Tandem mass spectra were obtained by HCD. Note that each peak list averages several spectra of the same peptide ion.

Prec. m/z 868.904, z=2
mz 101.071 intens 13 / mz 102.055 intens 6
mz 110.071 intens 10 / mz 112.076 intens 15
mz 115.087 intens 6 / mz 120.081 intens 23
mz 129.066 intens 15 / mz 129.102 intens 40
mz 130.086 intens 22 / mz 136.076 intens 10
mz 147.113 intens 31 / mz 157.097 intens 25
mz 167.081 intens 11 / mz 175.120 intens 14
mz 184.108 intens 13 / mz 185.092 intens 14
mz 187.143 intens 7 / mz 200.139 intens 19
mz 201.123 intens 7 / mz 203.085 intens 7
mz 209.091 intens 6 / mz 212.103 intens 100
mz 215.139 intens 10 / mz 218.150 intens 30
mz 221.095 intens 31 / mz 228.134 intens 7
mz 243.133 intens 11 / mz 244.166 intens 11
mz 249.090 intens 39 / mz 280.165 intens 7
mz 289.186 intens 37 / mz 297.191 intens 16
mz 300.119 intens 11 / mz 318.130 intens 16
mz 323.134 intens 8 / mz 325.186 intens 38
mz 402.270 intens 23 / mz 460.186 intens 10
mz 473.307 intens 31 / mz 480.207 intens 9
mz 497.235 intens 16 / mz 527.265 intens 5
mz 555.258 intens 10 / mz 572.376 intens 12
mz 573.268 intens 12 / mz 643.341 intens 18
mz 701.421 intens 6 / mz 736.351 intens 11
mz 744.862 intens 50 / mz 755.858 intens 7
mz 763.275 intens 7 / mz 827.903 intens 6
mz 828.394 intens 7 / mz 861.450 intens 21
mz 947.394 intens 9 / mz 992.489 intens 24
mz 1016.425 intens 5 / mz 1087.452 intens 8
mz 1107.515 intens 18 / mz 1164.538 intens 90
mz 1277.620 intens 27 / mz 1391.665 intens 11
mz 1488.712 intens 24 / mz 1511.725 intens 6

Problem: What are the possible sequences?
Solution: M(ox)TPNIGDMC(cam)EVALAAK 99%

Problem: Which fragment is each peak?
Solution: y1 at 147.113, y2 at 218.150, y3 at 289.186, y4 at 402.270, y5 at 473.307, y6 at 572.376, y7 at 701.421, y8 at 861.450, y9 at 992.489, y10 at 1107.515, y11 at 1164.538, y12 at 1277.620, y13 at 1391.665, y14 at 1488.712, y14++ at 744.862, b2 at 249.090, b4 at 460.186, b5 at 573.268, y1-H2O at 129.102, y1-NH3 at 130.086, y2-H2O at 200.139, y2-NH3 at 201.123, y14-NH3++ at 736.351, b2-CH4SO at 185.092, b5-H2O at 555.258, a2 at 221.095, internal PN-CO at 184.108, internal PN at 212.103, internal NI at 228.134, internal PNI at 325.186, internal PNIGD at 497.235, imm(E) at 102.055

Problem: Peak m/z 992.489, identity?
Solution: Peak m/z 992.489 -> y9: the last 9 residues (MCEVALAAK), charge 1+.

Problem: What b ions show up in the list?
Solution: b2, b4 and b5.

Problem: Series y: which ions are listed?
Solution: y1, y2, y3, y4, y5, y6, y7, y8, y9, y10, y11, y12, y13 and y14.